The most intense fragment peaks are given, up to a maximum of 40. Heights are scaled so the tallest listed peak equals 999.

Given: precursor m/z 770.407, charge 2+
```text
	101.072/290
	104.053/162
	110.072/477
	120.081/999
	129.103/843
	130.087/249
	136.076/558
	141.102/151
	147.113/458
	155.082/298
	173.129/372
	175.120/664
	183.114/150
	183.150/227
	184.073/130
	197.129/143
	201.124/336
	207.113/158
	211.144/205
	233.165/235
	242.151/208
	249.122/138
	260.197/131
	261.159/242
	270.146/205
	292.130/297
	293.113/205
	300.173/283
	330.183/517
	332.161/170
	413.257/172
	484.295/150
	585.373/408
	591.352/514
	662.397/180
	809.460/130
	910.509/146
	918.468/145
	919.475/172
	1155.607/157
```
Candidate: SSLPGSTTFAPSFIK (confidence 95%)
Modifications: none
Formula: C71H110N16O22
Theoretical neutral mass: 1538.7981 Da
Share of listed intensity explained: 36%
Bonds covered: 7 of 14
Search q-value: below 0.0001
Organism: Neurospora crassa
Order not shown by the fragments: S1-P4, G5-T7, P11-F13
Explained peaks: 147.113 (y1), 260.197 (y2), 591.352 (y5), 662.397 (y6), 809.460 (y7), 910.509 (y8), 1155.607 (y11), 129.103 (y1-H2O), 130.087 (y1-NH3), 270.146 (b3-H2O), 332.161 (int(PSF)), 120.081 (Imm-F)

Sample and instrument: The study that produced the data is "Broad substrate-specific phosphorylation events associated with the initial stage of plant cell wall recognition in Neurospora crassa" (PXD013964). The sample under study is from Neurospora crassa. Recorded for this sample: strain: FGSC 2489; genotype: wild type; medium: Vogel's salts, pre-grown on 2% sucrose; treatment: cellobiose; dose: 0.5%; time: 2 minute. Enzyme used for proteolysis: trypsin. The instrument used was Q Exactive.